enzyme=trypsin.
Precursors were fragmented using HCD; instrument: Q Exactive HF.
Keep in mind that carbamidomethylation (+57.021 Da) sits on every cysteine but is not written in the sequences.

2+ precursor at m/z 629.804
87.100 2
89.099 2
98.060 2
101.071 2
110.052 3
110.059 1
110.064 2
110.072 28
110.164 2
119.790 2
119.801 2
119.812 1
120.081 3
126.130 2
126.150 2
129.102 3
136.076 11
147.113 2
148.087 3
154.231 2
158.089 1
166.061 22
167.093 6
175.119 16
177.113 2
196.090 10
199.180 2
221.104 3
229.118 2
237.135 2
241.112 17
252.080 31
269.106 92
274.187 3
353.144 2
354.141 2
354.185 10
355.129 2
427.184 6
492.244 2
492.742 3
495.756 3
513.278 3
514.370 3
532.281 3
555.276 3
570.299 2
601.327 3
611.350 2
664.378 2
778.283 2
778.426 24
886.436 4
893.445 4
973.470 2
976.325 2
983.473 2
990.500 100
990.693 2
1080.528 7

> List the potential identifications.
MHPDNTFGLAR [0.99]

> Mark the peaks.
110.072  imm(H)
120.081  imm(F)
175.119  y1+
241.112  a2+
269.106  b2+
495.756  y9++
555.276  y10-H2O++
664.378  y6+
778.426  y7+
893.445  y8+
973.470  y9-NH3+
990.500  y9+

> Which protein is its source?
Mitochondrial import inner membrane translocase subunit TIM50-C (ttm50, Q9W4V8), residues 337 to 347.

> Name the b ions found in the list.
b2.

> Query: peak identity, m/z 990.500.
At m/z 990.500 the ion is y9+, which denotes the last 9 residues (PDNTFGLAR), charge 1+.